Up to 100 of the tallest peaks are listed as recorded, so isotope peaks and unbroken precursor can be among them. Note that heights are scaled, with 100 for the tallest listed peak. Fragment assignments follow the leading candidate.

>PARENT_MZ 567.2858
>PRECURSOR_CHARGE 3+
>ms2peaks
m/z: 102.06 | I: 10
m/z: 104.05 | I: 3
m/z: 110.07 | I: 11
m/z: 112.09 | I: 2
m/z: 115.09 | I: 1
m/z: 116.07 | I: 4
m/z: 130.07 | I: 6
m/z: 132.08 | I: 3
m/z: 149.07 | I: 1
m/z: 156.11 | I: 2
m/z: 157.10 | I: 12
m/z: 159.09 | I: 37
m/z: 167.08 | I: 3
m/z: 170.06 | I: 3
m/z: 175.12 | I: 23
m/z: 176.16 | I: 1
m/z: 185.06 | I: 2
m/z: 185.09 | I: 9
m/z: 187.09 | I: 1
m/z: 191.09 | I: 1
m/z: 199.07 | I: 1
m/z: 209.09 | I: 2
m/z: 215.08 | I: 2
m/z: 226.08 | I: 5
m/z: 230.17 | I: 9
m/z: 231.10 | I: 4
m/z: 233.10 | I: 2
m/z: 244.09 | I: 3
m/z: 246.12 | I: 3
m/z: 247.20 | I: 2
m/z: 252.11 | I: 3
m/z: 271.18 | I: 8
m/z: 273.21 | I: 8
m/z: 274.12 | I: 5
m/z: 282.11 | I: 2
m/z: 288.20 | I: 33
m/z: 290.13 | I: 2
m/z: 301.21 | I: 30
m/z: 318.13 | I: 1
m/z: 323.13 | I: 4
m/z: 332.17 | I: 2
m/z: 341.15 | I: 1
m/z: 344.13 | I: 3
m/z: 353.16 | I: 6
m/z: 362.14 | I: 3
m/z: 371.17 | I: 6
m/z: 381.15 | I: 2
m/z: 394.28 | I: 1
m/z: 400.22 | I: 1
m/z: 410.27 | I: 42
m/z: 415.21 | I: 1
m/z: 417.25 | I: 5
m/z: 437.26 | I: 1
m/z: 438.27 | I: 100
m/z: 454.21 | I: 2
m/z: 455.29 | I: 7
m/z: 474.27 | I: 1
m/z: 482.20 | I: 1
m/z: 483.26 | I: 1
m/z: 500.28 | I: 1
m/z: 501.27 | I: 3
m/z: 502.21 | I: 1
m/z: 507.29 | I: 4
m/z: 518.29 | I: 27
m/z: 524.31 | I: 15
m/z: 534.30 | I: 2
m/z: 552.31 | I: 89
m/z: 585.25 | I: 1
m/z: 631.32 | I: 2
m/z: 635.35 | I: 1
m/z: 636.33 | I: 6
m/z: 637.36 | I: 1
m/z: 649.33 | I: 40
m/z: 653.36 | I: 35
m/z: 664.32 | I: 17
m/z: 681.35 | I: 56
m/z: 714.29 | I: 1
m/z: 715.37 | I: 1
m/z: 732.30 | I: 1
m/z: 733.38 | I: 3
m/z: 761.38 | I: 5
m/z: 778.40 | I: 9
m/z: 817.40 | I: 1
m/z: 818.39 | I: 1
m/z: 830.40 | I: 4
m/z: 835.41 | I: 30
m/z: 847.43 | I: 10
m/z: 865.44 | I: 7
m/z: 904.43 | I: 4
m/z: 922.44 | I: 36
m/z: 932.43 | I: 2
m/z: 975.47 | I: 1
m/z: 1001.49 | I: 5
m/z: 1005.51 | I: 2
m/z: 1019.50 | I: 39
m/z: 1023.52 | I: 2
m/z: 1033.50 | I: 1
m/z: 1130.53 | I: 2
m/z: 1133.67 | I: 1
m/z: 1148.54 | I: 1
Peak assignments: 102.06 (imm. E), 104.05 (imm. M), 110.07 (imm. H), 112.09 (imm. R-NH3), 157.10 (int. PS-CO), 159.09 (imm. W), 167.08 (int. PS-H2O), 175.12 (y(1)+), 185.09 (int. PS), 215.08 (int. MT-H2O), 226.08 (int. NE-H2O), 230.17 (cleaved tag), 231.10 (int. TE), 233.10 (int. MT), 244.09 (int. NE), 246.12 (int. SW-CO), 252.11 (int. HN), 271.18 (y(2)-NH3+), 273.21 (a(1)+), 274.12 (int. SW), 288.20 (y(2)+), 290.13 (int. WM-CO), 301.21 (b(1)+), 318.13 (int. WM), 323.13 (int. NEP-H2O), 332.17 (b(4)-H2O++), 341.15 (int. NEP), 344.13 (int. MTE-H2O), 353.16 (int. PSW-H2O), 362.14 (int. MTE), 371.17 (int. PSW), 381.15 (int. HNE), 400.22 (y(3)-NH3+), 410.27 (a(2)+), 417.25 (y(3)+), 438.27 (b(2)+), 500.28 (y(4)-H2O+), 501.27 (y(4)-NH3+), 502.21 (int. PSWM), 518.29 (y(4)+), 524.31 (a(3)+), 534.30 (b(3)-H2O+), 552.31 (b(3)+), 631.32 (y(5)-H2O+), 649.33 (y(5)+), 653.36 (a(4)+), 664.32 (b(4)-NH3+), 681.35 (b(4)+), 732.30 (int. PSWMTE), 761.38 (b(5)-NH3+), 778.40 (b(5)+), 817.40 (y(6)-H2O+), 818.39 (y(6)-NH3+), 835.41 (y(6)+), 847.43 (b(6)-H2O+), 865.44 (b(6)+), 904.43 (y(7)-H2O+), 922.44 (y(7)+), 1001.49 (y(8)-H2O+), 1019.50 (y(8)+), 1033.50 (b(7)-H2O+), 1130.53 (y(9)-H2O+), 1148.54 (y(9)+)
Best match: [TMT6plex]-AHNEPSWMTELR [99%]
Monoisotopic mass: 1698.8351 Da
Measured neutral mass: 1698.836 Da

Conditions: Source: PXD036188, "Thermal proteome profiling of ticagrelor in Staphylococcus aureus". Sample from Staphylococcus aureus. Conditions of this sample: tmt mix: ticagrelor doses and temperatures (2D thermal proteome profiling). Cleaved with trypsin. Measured on Q Exactive.